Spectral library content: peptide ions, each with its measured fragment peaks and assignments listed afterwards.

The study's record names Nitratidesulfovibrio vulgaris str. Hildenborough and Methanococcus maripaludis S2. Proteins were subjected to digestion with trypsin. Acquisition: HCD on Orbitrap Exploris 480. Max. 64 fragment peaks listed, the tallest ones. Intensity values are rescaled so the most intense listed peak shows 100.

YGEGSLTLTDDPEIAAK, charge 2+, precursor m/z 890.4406
'110.072': 10
'120.081': 7
'129.103': 21 (y1-H2O)
'130.087': 6 (y1-NH3)
'136.076': 32 (Imm-Y)
'147.113': 17 (y1)
'175.120': 15
'187.073': 9 (internal-GE)
'218.151': 12 (y2)
'221.093': 23 (b2)
'244.093': 13 (internal-GEG)
'252.110': 12
'284.172': 7
'289.189': 32 (y3)
'341.183': 7
'350.136': 14 (b3)
'402.273': 15 (y4)
'407.158': 13 (b4)
'448.180': 7
'476.176': 10 (b5-H2O)
'494.188': 7 (b5)
'527.244': 6
'544.242': 6
'546.247': 6
'561.265': 11
'562.258': 7
'571.252': 6
'579.279': 14 (a6)
'589.258': 15
'607.274': 7 (b6)
'628.370': 93 (y6)
'645.281': 9
'658.351': 8
'671.290': 8
'672.302': 12
'690.313': 19 (b7-H2O)
'708.317': 8 (b7)
'742.329': 6
'743.399': 20 (y7)
'775.391': 7
'785.377': 7
'803.400': 13 (b8-H2O)
'821.409': 6 (b8)
'830.396': 8
'855.415': 6
'858.425': 31 (y8)
'862.447': 7
'872.428': 18
'873.403': 29
'881.435': 23 (precursor-H2O++)
'884.457': 5
'885.432': 6
'959.473': 98 (y9)
'1072.557': 75 (y10)
'1095.078': 10
'1152.101': 6
'1152.546': 11
'1155.580': 6
'1173.605': 100 (y11)
'1228.023': 7
'1286.690': 31 (y12)
'1373.733': 11 (y13)
'1378.597': 6 (b13)
'1430.743': 17 (y14)
Confidence in the match: 99%

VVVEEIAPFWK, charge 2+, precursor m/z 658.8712
'104.053': 11
'120.082': 7 (Imm-F)
'129.103': 26 (y1-H2O)
'136.076': 7
'147.113': 14 (y1)
'160.080': 8
'171.150': 93 (a2)
'185.166': 40
'199.145': 94 (b2)
'201.125': 19 (internal-VE-CO)
'203.123': 8
'205.102': 8
'211.145': 6
'213.160': 14
'229.119': 29 (internal-VE)
'245.129': 6 (internal-PF)
'259.094': 6 (internal-EE)
'298.215': 13 (b3)
'310.177': 8
'328.185': 7
'333.193': 25 (y2)
'342.204': 8
'358.162': 19 (internal-VEE)
'381.215': 7
'413.243': 7
'427.257': 8 (b4)
'431.208': 10 (internal-PFW)
'432.237': 9
'457.232': 6 (internal-VVEE)
'459.769': 15
'480.273': 7
'533.305': 7
'544.301': 7
'556.301': 6 (b5)
'577.317': 100 (y4)
'595.300': 25
'609.828': 6
'630.345': 6
'648.353': 49 (y5)
'708.388': 33
'725.914': 13
'759.433': 9
'761.440': 30 (y6)
'814.460': 16
'817.983': 11
'821.474': 17
'828.468': 6
'870.998': 14
'872.478': 6 (y7-H2O)
'873.496': 11
'882.500': 31
'890.481': 51 (y7)
'918.522': 58
'921.524': 20
'939.048': 9
'1001.519': 9 (y8-H2O)
'1019.524': 67 (y8)
'1058.628': 6
'1065.591': 20
'1072.540': 6
'1087.604': 9
'1118.594': 69 (y9)
'1193.695': 14
'1322.728': 11
Confidence in the match: 99%